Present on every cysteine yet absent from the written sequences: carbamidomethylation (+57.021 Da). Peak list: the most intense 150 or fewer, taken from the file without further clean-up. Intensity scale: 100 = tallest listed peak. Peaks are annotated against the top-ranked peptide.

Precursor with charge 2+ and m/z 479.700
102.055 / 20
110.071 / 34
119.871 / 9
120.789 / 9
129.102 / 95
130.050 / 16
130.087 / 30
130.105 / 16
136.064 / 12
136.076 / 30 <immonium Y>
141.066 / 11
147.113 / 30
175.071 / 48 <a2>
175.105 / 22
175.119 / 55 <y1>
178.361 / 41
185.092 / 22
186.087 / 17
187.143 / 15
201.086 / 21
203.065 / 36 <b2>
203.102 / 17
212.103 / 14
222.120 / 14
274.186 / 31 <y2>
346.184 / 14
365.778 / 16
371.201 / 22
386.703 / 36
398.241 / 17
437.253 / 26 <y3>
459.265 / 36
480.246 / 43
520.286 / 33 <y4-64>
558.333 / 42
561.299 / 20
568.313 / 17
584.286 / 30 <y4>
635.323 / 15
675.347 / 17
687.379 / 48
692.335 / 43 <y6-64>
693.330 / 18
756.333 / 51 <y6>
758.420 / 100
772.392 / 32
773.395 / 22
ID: DSGDM[Oxidation]YVR 99%
Calculated monoisotopic mass: 957.3862 Da
Intensity explained: 28%
Cleavages seen: 5 of 7
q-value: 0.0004
From protein: Porin, putative (VC_1854, Q9KQZ3)
Measured neutral mass: 957.385 Da
Order not fixed by the main ion series: D1-S2, G3-D4

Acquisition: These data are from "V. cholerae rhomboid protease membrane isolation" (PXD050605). The sample was obtained from Vibrio cholerae O1 biovar El Tor str. N16961. Recorded for this sample: strain: N16961; material: membrane fraction; fraction: gel band 10. Enzyme used for proteolysis: trypsin. Acquired on Orbitrap Fusion Lumos.